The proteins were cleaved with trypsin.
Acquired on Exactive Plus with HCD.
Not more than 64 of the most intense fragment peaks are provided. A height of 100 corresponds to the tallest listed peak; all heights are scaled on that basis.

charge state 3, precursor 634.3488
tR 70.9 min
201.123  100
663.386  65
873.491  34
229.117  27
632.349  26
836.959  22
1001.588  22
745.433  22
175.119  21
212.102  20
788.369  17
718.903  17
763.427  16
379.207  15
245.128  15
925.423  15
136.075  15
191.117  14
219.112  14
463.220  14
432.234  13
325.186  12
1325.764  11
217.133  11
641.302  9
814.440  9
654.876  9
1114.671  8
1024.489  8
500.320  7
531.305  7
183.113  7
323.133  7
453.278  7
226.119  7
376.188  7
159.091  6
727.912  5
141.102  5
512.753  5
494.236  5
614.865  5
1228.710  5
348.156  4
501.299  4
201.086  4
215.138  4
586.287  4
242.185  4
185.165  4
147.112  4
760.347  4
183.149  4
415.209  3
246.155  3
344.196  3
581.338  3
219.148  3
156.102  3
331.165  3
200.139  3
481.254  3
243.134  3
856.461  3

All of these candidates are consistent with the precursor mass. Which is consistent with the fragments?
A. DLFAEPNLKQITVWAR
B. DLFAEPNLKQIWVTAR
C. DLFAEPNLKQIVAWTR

(A)
Ion types: b and y; matched: 19 for A, 17 for B and 16 for C.

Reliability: confident, 99%
Matched peaks: 159.09: Imm-W, 175.12: y1, 191.12: FA-CO internal, 201.09: AE internal, 201.12: a2, 212.10: PN internal, 215.14: IT internal, 219.11: FA internal, 229.12: b2, 242.19: LK internal, 246.16: y2, 325.19: PNL internal, 348.16: FAE internal, 376.19: b3, 415.21: y3-NH3, 432.23: y3, 453.28: PNLK internal, 501.30: y8++, 531.31: y4, 581.34: PNLKQ internal, 614.87: y10++, 632.35: y5, 654.88: y11-NH3++, 663.39: y11++, 718.90: y12-H2O++, 727.91: y12++, 745.43: y6, 763.43: y13++, 836.96: y14++, 856.46: y7-NH3, 873.49: y7, 1001.59: y8, 1114.67: y9, 1228.71: y10, 1325.76: y11